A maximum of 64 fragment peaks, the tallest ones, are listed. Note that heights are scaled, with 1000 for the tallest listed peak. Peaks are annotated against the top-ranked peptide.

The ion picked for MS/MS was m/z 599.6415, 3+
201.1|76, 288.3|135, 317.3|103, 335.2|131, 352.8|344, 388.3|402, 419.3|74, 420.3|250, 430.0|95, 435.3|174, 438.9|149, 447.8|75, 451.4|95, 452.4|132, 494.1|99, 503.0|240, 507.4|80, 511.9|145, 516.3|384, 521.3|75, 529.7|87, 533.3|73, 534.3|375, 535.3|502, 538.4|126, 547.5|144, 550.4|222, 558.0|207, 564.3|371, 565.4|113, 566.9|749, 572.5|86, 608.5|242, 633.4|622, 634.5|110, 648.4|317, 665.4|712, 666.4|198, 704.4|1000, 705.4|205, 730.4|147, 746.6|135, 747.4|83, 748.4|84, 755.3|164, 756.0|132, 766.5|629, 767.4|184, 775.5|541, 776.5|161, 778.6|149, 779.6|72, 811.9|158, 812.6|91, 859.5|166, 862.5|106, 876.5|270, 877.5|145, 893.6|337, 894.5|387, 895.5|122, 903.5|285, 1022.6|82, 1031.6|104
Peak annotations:
ion	m/z
b4	704.4
b8^2	566.9
y5	665.4
y6	766.5
b3	633.4
b5	775.5
b5^2	388.3
y7	894.5
b7^2 or b2-H2O	516.3
b2	534.3
y4	564.3
y5-NH3	648.4
b6	903.5
y7-H2O	876.5
b9-H2O^2	608.5
b8-H2O^2	558.0
b4 iso1	705.4
y5 iso1	666.4
y6 iso1	767.4
y3	435.3
b11^2	755.3
b5 iso1	776.5
b12^2	811.9
y7-H2O^2	438.9
y7-H2O iso1	877.5
y8^2	511.9
y9^2	547.5
y2	288.3
b11-H2O^2	746.6
b6^2	452.4
y9-H2O^2	538.4
y7 iso1	895.5
y4 iso1	565.4
b3 iso1	634.5
b7	1031.6
y6-H2O	748.4
y8	1022.6
b7-H2O^2	507.4
y7^2	447.8
b1	419.3
Putative peptide: (itraq8)-NDVAAQQTTEM(ox)LR
P(correct): 99%
PTMs: an iTRAQ 8-plex tag on the N-terminus and oxidation on M11 | Calculated mass: 1795.9041 Da | Share of listed intensity explained: 74% | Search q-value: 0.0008 | Order taken from the database: none

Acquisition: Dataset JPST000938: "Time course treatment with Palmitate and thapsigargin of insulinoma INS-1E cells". Sample species: Rattus rattus. Experimental condition: material: INS-1E insulinoma cells; strain: INS-1E. Digestion: trypsin. Acquisition: CID on LTQ Orbitrap Velos. Fragments were measured at unit resolution, so match them within 0.5 m/z.